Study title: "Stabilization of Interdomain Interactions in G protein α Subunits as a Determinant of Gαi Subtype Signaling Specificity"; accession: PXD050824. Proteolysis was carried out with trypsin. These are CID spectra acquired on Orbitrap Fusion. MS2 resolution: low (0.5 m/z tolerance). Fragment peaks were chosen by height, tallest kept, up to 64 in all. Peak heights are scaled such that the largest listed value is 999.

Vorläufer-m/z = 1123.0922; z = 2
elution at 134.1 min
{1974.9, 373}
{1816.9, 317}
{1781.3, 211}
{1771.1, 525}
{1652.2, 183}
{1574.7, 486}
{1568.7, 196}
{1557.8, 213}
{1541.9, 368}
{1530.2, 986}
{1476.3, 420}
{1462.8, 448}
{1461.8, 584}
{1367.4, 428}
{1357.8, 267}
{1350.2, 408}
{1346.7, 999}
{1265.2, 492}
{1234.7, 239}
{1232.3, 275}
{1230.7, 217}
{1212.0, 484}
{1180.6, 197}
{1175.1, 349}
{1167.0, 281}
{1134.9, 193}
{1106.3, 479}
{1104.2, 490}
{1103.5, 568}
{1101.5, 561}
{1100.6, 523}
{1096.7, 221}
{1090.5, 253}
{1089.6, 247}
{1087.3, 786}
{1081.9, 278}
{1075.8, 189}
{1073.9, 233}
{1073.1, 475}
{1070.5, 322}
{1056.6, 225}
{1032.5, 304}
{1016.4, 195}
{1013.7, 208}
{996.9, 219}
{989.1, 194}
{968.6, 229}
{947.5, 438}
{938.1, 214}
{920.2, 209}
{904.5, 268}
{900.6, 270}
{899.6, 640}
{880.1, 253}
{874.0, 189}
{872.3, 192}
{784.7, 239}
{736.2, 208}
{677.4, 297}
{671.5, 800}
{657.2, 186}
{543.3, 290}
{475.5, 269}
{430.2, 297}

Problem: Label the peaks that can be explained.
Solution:
m/z 475.5: y4
m/z 671.5: b4
m/z 784.7: b5
m/z 899.6: b6
m/z 900.6: b6 isotope
m/z 1016.4: y9
m/z 1346.7: y12
m/z 1357.8: b10
m/z 1461.8: y13
m/z 1462.8: y13 isotope
m/z 1541.9: b12
m/z 1557.8: y14-NH3
m/z 1574.7: y14
m/z 1771.1: b14

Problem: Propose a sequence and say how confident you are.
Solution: [TMT6plex]-TVLQIDC[Carbamidomethyl]GLQLANDSVNR 99%

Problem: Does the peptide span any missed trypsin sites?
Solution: No, none.

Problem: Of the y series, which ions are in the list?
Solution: y4, y9, y12, y13 and y14.